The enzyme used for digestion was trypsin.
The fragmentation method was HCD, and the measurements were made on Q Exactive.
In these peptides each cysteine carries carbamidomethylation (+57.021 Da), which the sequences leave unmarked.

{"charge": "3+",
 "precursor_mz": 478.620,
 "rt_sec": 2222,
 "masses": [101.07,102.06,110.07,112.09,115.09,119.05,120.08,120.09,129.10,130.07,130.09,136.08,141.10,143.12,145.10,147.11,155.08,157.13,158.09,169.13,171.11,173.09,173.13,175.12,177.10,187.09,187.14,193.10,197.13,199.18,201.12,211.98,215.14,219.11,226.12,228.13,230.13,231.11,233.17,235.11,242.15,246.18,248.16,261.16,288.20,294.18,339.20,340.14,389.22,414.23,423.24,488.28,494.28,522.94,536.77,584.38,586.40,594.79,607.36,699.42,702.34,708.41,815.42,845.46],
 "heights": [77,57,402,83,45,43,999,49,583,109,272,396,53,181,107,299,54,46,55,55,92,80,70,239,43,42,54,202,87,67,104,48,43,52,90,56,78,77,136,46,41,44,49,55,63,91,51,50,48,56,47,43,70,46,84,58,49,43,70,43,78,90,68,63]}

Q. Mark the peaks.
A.
* 110.07 = immonium H
* 112.09 = immonium R-NH3
* 120.08 = immonium F
* 158.09 = y1-NH3
* 175.12 = y1
* 414.23 = y7-H2O 2+
* 423.24 = y3
* 494.28 = y4
* 607.36 = y5
* 708.41 = y6
* 845.46 = y7

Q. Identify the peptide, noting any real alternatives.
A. KFSLLHTLATFR
P(correct): 99%
Could also be: nothing close